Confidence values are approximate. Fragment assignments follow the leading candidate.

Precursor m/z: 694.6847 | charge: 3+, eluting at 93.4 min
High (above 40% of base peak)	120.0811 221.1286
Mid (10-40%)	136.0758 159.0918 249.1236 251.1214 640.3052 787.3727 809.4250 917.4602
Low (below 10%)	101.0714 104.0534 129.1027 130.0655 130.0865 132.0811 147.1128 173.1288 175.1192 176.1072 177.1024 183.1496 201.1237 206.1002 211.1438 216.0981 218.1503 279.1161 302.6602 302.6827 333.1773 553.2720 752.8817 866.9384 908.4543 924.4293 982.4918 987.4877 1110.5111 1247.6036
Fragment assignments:
* 175.12 = y1
* 553.27 = y4
* 640.31 = y5
* 787.37 = y6
* 987.49 = y8
* 1247.60 = y10
* 752.88 = y12++
* 809.43 = y13++
* 866.94 = y14++
* 917.46 = y15++
* 249.12 = b2
* 908.45 = y15-H2O++
* 221.13 = a2
* 173.13 = int SI-CO
* 201.12 = int SI
* 216.10 = int NT
* 120.08 = imm(F)
* 136.08 = imm(Y)
Ranked matches:
  TFTDLTRPYSIFSYNTR, 99%
PTMs: none; Chemical formula: C95H140N24O29; Error: +5.0 ppm; Explained intensity: 72%; Precursor neutral mass: 2081.032 Da; Residues whose order the peaks leave open: T1-F2, T6-R7, P8-Y9, S10-I11, Y14-T16

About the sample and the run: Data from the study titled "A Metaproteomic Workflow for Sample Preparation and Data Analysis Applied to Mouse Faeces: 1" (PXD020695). Sample conditions: organism: mouse gut metagenome; material: faeces. Enzyme used for proteolysis: trypsin. Recorded with HCD fragmentation (instrument: Q Exactive HF).